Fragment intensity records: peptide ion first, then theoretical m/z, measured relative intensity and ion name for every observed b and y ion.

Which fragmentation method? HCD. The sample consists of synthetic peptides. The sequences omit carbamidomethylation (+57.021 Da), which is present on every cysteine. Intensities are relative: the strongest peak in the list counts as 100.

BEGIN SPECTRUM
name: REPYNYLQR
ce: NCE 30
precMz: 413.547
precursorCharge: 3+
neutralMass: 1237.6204
m/z	intensity	label
175.119	31	y1
208.634	4	y3++
286.151	85	b2
290.166	3	y4++
303.178	100	y2
330.659	2	b5++
383.204	65	b3
416.262	80	y3
546.267	67	b4
579.325	56	y4
660.310	71	b5
693.368	27	y5
823.373	11	b6
END SPECTRUM

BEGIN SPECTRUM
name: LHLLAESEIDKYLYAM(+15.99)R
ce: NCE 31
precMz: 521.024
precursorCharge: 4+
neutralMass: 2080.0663
m/z	intensity	label
175.119	19	y1
197.099	3	y3++
251.150	69	b2
278.631	15	y4++
322.154	16	y2
339.203	10	b6++
364.234	88	b3
393.191	68	y3
396.874	4	y9+++
477.318	51	b4
480.752	19	y7++
538.266	52	y8++
548.355	64	b5
556.255	100	y4
594.808	81	y9++
625.343	4	b11++
659.329	24	y10++
669.339	50	y5
677.398	58	b6
702.845	52	y11++
706.875	22	b12++
764.430	16	b7
832.402	54	y6
893.473	17	b8
960.497	4	y7
1006.557	5	b9
1075.524	13	y8
1121.584	5	b10
END SPECTRUM

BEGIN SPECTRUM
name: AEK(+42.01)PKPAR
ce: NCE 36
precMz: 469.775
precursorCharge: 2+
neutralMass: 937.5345
m/z	intensity	label
175.119	17	y1
201.087	5	b2
343.209	18	y3
369.735	24	y6++
371.193	8	b3
471.304	4	y4
568.357	100	y5
738.462	16	y6
END SPECTRUM

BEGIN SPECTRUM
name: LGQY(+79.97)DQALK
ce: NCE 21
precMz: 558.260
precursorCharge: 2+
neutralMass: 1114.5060
m/z	intensity	label
147.113	20	y1
171.113	13	b2
260.197	12	y2
299.171	15	b3
331.234	9	y3
459.293	17	y4
473.208	100	y7++
501.718	99	y8++
542.201	8	b4
574.320	13	y5
657.228	17	b5
785.287	3	b6
817.349	42	y6
856.324	10	b7
945.408	11	y7
969.408	15	b8
1002.429	40	y8
END SPECTRUM